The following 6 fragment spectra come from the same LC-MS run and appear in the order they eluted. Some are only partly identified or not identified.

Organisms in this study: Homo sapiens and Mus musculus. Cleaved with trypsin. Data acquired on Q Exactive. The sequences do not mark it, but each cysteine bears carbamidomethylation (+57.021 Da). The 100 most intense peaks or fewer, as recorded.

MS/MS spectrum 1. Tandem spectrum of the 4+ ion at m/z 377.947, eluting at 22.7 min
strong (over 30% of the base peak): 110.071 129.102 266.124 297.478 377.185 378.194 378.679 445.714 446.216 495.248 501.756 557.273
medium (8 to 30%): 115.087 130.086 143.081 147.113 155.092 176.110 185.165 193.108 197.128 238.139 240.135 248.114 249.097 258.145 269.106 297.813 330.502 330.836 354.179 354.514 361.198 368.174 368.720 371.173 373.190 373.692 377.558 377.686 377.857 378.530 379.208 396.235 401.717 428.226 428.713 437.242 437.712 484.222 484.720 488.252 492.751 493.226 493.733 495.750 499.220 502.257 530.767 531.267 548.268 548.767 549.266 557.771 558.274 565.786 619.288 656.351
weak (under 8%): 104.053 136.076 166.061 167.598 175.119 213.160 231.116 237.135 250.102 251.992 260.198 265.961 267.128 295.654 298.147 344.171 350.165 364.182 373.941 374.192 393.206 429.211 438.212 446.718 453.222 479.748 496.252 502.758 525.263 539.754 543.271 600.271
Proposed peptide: HQLQEANRNRDK
Conf.: 0.99
Modifications: none | Elemental formula: C60H101N25O21 | Cleavages seen: 5 of 11 | Neutral mass: 1507.759 Da
Assignments: 110.071 [imm H] | 129.102 [y1-H2O] | 130.086 [y1-NH3] | 147.113 [y1] | 248.114 [b2-H2O] | 249.097 [b2-NH3] | 250.102 [b2-NH3 isotope] | 266.124 [b2] | 267.128 [b2 isotope] | 354.179 [b6^2+] | 361.198 [b3-H2O] | 373.692 [prec-NH3^4+] | 373.941 [prec-NH3^4+ isotope] | 374.192 [prec-NH3^4+ 2nd isotope] | 393.206 [y6-NH3^2+] | 401.717 [y6^2+] | 428.226 [y7-H2O^2+] | 492.751 [y8-H2O^2+] | 501.756 [y8^2+] | 502.257 [y8^2+ isotope] | 502.758 [y8^2+ 2nd isotope] | 557.273 [y9-NH3^2+] | 557.771 [y9-NH3^2+ isotope] | 558.274 [y9-NH3^2+ 2nd isotope] | 565.786 [y9^2+] | 619.288 [b5-NH3]

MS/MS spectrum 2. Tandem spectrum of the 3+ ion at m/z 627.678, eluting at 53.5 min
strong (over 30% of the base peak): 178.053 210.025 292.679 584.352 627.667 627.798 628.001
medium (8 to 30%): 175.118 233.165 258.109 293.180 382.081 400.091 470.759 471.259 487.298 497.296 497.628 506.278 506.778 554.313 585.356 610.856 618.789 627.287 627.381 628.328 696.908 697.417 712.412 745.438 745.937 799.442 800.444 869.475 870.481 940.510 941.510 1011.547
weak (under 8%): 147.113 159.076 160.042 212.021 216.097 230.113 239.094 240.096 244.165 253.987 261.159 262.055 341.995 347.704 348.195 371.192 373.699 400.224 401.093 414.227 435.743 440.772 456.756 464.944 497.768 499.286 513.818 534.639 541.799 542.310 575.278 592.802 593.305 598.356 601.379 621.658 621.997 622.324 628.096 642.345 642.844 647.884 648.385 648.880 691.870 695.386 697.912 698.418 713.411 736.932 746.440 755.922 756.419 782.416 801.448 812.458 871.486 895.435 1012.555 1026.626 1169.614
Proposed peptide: EQRLKEQLGAQQEPVK
Conf.: 0.35
Neutral mass: 1880.012 Da
Assignments: 147.113 [y1] | 230.113 [a2] | 258.109 [b2] | 400.224 [y7^2+] | 456.756 [b7^2+] | 541.799 [b9^2+] | 621.997 [prec-NH3^3+] | 782.416 [y7-NH3] | 799.442 [y7] | 800.444 [y7 isotope] | 801.448 [y7 2nd isotope] | 812.458 [y14^2+]

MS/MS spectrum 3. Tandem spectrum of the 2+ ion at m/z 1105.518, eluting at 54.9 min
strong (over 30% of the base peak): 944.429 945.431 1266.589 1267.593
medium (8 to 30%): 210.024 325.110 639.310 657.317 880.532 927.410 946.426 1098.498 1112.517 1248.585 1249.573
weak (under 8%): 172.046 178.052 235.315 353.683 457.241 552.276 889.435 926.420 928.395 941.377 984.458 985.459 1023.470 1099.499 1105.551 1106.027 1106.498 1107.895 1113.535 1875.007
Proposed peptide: EAKAGEAPTENPAPPTQQSSAE
Conf.: 0.60
Neutral mass: 2209.021 Da
Assignments: 457.241 [b5] | 552.276 [internal PPTQQ] | 639.310 [b7-H2O] | 657.317 [b7] | 926.420 [y9-H2O] | 944.429 [y9] | 945.431 [y9 isotope] | 984.458 [b10] | 985.459 [b10 isotope] | 1023.470 [b21-NH3^2+] | 1098.498 [b11] | 1099.499 [b11 isotope] | 1112.517 [y11] | 1248.585 [b13-H2O] | 1249.573 [b13-NH3] | 1266.589 [b13] | 1267.593 [b13 isotope]

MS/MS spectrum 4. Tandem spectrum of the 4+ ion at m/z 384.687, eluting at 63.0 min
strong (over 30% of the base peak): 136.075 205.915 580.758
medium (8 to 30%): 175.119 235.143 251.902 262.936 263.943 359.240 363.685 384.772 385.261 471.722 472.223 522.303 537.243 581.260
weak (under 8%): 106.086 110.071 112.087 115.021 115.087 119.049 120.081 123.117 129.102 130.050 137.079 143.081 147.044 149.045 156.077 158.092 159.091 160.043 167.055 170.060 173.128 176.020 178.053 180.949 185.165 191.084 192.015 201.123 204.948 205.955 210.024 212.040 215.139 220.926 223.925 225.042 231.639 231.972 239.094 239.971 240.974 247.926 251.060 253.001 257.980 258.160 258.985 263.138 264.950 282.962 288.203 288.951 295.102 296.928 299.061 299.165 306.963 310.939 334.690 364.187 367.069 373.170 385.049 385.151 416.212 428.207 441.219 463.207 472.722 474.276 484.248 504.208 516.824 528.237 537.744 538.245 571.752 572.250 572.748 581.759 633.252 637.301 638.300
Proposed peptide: YVLSMSEERHER
Conf.: 0.99
Modifications: none | Elemental formula: C64H102N20O22S | Cleavages seen: 9 of 11 | Neutral mass: 1534.719 Da
Assignments: 110.071 [imm H] | 112.087 [imm R-NH3] | 136.075 [imm Y] | 137.079 [imm Y isotope] | 158.092 [y1-NH3] | 175.119 [y1] | 235.143 [a2] | 263.138 [b2] | 299.165 [y4^2+] | 363.685 [y5^2+] | 364.187 [y5^2+ isotope] | 428.207 [y6^2+] | 441.219 [y3] | 463.207 [y7-NH3^2+] | 471.722 [y7^2+] | 472.223 [y7^2+ isotope] | 472.722 [y7^2+ 2nd isotope] | 528.237 [y8-H2O^2+] | 537.243 [y8^2+] | 537.744 [y8^2+ isotope] | 538.245 [y8^2+ 2nd isotope] | 571.752 [y9-H2O^2+] | 572.250 [y9-NH3^2+] | 572.748 [y9-NH3^2+ isotope] | 580.758 [y9^2+] | 581.260 [y9^2+ isotope] | 581.759 [y9^2+ 2nd isotope] | 637.301 [y10^2+]
Probable second peptide in the scan: KEDMEYALR (3+), giving 288.203 [y2] | 359.240 [y3] | 373.170 [b3] | 504.208 [b4] | 522.303 [y4] | 633.252 [b5]

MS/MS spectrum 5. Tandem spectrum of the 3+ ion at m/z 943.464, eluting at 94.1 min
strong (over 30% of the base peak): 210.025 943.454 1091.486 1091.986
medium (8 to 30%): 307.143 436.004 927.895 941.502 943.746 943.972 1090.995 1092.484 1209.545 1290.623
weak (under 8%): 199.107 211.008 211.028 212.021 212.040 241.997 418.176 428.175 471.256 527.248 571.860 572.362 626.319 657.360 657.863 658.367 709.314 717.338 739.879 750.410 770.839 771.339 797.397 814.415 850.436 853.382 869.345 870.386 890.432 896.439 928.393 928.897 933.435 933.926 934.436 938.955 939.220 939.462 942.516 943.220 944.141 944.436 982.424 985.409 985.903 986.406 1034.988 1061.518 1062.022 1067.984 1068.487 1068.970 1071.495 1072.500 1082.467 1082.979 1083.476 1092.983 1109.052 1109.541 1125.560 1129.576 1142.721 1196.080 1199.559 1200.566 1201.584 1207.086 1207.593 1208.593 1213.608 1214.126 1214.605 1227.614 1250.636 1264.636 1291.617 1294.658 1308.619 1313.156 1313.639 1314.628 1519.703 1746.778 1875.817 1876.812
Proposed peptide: ILRHQVLNDRDEEVELCSSVECK
Conf.: 0.90
Modifications: only the fixed ones | Elemental formula: C116H194N36O42S2 | Cleavages seen: 7 of 22 | Neutral mass: 2827.370 Da
Assignments: 307.143 [y2] | 418.176 [y3-H2O] | 709.314 [y6] | 850.436 [b14-H2O^2+] | 869.345 [y7] | 870.386 [y14^2+] | 927.895 [y15^2+] | 928.393 [y15^2+ isotope] | 928.897 [y15^2+ 2nd isotope] | 943.454 [prec^3+] | 982.424 [y8] | 1082.467 [y18-NH3^2+] | 1090.995 [y18^2+]

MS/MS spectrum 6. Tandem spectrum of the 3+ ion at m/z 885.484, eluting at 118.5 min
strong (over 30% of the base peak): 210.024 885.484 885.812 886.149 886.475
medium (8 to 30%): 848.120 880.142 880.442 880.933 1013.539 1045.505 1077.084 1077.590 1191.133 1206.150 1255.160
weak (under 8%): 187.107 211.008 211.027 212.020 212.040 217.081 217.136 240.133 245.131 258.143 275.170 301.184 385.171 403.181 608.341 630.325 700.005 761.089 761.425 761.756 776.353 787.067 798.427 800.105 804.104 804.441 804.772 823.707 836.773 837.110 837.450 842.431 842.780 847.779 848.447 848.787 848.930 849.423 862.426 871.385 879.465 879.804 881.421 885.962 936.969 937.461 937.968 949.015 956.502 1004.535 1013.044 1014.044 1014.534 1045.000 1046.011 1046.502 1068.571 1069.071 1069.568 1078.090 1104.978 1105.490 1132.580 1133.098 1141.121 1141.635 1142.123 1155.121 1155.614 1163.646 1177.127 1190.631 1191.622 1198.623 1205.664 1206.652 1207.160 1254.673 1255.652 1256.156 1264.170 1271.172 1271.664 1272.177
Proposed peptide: IMEKQLLEELERQRQAELAAQK
Conf.: 0.90
Modifications: none | Elemental formula: C113H196N34O37S | Cleavages seen: 9 of 21 | Neutral mass: 2653.430 Da
Assignments: 217.136 [a2] | 245.131 [b2] | 258.143 [y2-NH3] | 275.170 [y2] | 630.325 [b5] | 761.089 [y19^3+] | 761.425 [y19^3+ isotope] | 761.756 [y19^3+ 2nd isotope] | 804.104 [y20^3+] | 804.441 [y20^3+ isotope] | 804.772 [y20^3+ 2nd isotope] | 847.779 [y21^3+] | 848.120 [y21^3+ isotope] | 879.465 [prec-H2O^3+] | 879.804 [prec-NH3^3+] | 880.142 [prec-NH3^3+ isotope] | 885.484 [prec^3+] | 885.812 [prec^3+ isotope] | 886.149 [prec^3+ 2nd isotope] | 886.475 [prec^3+ 3rd isotope] | 956.502 [y16^2+] | 1004.535 [y17-NH3^2+] | 1013.044 [y17^2+] | 1013.539 [y17^2+ isotope] | 1014.044 [y17^2+ 2nd isotope] | 1068.571 [y18-NH3^2+] | 1069.071 [y18-NH3^2+ isotope] | 1069.568 [y18-NH3^2+ 2nd isotope] | 1077.084 [y18^2+] | 1077.590 [y18^2+ isotope] | 1078.090 [y18^2+ 2nd isotope] | 1141.121 [y19^2+] | 1155.121 [b19^2+] | 1155.614 [b19^2+ isotope] | 1190.631 [b20^2+] | 1191.133 [b20^2+ isotope] | 1205.664 [y20^2+] | 1254.673 [b21^2+] | 1271.172 [y21^2+] | 1271.664 [y21^2+ isotope] | 1272.177 [y21^2+ 2nd isotope]